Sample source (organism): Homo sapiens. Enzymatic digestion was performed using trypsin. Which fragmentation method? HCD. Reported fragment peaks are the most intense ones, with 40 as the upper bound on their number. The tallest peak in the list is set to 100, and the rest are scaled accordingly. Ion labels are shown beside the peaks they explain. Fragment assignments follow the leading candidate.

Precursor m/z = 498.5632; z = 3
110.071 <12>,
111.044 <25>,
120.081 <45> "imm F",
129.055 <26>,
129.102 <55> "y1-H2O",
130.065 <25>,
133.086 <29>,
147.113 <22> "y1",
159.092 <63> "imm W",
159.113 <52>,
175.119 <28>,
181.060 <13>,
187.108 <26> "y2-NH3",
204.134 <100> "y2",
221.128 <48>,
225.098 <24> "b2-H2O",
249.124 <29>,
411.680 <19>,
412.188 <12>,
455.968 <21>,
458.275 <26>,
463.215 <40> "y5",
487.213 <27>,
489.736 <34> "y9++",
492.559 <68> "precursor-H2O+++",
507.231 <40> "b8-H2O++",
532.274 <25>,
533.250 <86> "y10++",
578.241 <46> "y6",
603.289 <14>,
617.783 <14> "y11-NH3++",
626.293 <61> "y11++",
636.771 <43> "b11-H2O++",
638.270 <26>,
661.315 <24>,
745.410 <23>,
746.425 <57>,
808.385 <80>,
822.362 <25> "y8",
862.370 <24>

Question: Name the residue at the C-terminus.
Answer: Residue: lysine (K).

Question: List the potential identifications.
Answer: QNWSRPFN(deam)GSDGK
Confidence: 0.99
Close rivals: nothing close

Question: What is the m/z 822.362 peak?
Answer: m/z 822.362: y8, the last 8 residues (PFNGSDGK), charge 1+.